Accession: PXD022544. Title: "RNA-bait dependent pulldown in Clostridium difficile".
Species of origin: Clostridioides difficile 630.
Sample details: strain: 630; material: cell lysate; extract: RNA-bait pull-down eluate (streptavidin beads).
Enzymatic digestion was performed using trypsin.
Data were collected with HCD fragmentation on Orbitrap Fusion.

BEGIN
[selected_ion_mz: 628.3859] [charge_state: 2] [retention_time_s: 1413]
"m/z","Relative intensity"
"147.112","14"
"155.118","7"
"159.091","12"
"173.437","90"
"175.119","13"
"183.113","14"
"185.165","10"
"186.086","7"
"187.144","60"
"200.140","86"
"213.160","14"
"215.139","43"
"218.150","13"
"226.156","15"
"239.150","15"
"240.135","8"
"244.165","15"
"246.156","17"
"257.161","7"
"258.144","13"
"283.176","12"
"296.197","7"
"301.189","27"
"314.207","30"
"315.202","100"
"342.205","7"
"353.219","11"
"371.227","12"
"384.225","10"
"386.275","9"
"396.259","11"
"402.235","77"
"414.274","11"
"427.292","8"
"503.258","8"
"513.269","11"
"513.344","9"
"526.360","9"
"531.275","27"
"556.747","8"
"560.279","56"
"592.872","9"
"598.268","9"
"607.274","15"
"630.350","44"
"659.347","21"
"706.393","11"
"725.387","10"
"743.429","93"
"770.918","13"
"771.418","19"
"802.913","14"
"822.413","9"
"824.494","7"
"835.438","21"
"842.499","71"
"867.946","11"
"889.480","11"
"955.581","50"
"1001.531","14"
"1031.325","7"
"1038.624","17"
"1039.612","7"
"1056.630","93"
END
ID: AKTLVIVESPAK
Confidence: almost certain, 99%
Modified residues: none; Share of listed intensity explained: 66%; Backbone bonds with an ion: 11 of 11; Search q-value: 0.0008; Neutral mass: 1254.757 Da; Stretches of unproven order: none
Ions assigned: 147.112 is y1, 218.150 is y2, 315.202 is y3, 402.235 is y4, 531.275 is y5, 630.350 is y6, 743.429 is y7, 842.499 is y8, 955.581 is y9, 1056.630 is y10, 592.872 is y11++, 200.140 is b2, 301.189 is b3, 414.274 is b4, 513.344 is b5, 1038.624 is b10, 384.225 is y4-H2O, 513.269 is y5-H2O, 824.494 is y8-H2O, 1039.612 is y10-NH3, 183.113 is b2-NH3, 283.176 is b3-H2O, 396.259 is b4-H2O, 386.275 is a4, 185.165 is int LV-CO, 187.144 is int TL-CO, 213.160 is int LV, 215.139 is int TL, 296.197 is int TLV-H2O, 314.207 is int TLV, 342.205 is int IVE, 427.292 is int TLVI